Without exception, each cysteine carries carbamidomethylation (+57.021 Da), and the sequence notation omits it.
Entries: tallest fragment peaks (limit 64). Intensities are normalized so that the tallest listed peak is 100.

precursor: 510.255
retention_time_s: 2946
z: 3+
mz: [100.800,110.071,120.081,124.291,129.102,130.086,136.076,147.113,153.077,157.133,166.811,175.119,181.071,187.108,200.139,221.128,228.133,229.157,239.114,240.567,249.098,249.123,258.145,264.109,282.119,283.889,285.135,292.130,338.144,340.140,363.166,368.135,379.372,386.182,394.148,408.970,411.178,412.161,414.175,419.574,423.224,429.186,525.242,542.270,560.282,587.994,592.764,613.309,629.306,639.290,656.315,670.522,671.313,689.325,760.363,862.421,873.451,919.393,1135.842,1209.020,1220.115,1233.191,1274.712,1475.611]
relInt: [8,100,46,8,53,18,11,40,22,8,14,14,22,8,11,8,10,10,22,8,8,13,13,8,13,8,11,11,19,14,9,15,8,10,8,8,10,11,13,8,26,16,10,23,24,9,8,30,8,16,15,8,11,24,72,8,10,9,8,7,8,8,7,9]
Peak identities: y1 at 147.113, y3 at 423.224, y4 at 560.282, y5 at 689.325, y6 at 760.363, y7 at 873.451, b1 at 181.071, b2 at 282.119, b3 at 429.186, b4 at 542.270, b5 at 656.315, y1-H2O at 129.102, y1-NH3 at 130.086, y2-H2O at 258.145, y5-H2O at 671.313, b2-H2O at 264.109, b3-H2O at 411.178, b5-NH3 at 639.290, a1 at 153.077, LN-CO internal at 200.139, TF-CO internal at 221.128, LN internal at 228.133, TF internal at 249.123, HF internal at 285.135, AEH internal at 338.144, EHF internal at 414.175, H immonium at 110.071, F immonium at 120.081
Call: (+43.01)-HTFLNIAEHFEK
Certainty: high
Other contenders: none
Modified residues: carbamylation on the N-terminus
Share of listed intensity explained: 65%
Cleavages seen: 10 of 11
Organism: Homo sapiens
Observed mass: 1527.743 Da
Order taken from the database: F10-E11

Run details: Source species: Homo sapiens. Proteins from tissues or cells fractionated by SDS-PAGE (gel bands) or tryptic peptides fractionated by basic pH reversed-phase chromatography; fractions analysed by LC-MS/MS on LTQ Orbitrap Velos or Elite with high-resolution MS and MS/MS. Peptides were generated by digestion with trypsin. The technique used to fragment the peptides was HCD.